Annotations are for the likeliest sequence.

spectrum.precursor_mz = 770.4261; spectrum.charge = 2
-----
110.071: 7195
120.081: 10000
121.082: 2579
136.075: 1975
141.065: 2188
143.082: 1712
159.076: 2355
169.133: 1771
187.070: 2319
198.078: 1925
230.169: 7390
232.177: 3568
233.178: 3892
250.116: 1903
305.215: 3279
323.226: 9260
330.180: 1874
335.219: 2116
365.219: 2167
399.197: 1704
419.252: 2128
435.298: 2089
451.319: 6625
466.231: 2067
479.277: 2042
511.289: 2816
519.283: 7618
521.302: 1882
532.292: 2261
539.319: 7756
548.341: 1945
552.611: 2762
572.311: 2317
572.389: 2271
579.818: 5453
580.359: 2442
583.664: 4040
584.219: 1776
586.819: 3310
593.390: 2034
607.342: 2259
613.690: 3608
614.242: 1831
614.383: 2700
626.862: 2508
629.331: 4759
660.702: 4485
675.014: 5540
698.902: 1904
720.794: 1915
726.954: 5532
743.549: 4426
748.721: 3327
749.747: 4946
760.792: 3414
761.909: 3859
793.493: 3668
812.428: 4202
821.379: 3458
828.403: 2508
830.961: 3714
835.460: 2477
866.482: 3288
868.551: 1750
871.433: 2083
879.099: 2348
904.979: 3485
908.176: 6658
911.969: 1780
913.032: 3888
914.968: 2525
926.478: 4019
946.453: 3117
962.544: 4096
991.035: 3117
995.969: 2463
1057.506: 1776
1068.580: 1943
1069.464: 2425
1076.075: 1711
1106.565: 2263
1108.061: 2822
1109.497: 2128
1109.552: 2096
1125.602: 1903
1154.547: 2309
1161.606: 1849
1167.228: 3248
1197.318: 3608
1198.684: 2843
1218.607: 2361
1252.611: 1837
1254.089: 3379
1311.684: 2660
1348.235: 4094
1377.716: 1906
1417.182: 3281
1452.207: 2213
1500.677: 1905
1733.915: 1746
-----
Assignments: 120.081 Imm-F, 121.082 Imm-F 13C, 136.075 Imm-Y, 305.215 tag ion, 451.319 y1, 521.302 b2-H2O, 539.319 b2, 614.383 y2, 761.909 prec-NH3^2, 812.428 b4, 871.433 y4-NH3, 926.478 b5
First choice: [TMTpro]-SFIC[Carbamidomethyl]NYK[TMTpro] [0.90]
Calculated mass: 1538.8412 Da; Precursor error: -2.3 ppm; Cleavages seen: 4 of 6; Order not shown by the fragments: S1-F2, I3-C4

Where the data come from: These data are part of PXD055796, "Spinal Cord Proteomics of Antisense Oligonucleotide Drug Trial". In terms of species, the sample is from Homo sapiens. The sample: run type: fraction series; material: spinal cord tissue; extract: high-pH reversed-phase peptide fraction; fraction: 23. Peptides were generated by digestion with trypsin. The instrument was Orbitrap Astral, and the fragmentation method was HCD.